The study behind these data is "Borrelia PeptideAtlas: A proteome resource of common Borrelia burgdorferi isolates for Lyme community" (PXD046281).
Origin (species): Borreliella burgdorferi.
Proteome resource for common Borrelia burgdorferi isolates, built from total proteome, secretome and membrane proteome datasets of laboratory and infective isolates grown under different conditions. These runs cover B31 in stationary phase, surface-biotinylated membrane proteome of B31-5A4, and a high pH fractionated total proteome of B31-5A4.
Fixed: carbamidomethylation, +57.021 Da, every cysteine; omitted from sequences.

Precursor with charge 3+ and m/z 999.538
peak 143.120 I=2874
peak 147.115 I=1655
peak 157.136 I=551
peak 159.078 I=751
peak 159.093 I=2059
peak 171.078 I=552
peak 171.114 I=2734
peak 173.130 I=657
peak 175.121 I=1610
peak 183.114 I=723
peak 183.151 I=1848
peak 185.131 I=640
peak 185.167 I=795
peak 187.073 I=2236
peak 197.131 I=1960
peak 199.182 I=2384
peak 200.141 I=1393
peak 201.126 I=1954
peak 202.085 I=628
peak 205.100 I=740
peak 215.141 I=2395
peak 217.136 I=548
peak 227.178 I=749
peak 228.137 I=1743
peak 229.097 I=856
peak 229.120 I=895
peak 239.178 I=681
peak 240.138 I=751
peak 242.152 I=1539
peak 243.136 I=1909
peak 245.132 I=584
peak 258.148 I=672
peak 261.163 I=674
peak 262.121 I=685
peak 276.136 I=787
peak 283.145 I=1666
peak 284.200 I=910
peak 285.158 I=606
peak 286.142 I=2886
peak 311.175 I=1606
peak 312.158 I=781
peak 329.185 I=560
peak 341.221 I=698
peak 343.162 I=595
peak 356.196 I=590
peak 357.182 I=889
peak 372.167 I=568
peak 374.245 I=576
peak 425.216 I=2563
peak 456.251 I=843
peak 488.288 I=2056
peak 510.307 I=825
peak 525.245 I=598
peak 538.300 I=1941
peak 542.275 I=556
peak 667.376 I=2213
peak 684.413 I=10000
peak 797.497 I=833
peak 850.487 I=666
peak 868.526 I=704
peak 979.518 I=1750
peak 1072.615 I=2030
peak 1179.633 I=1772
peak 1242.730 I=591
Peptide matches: no reliable match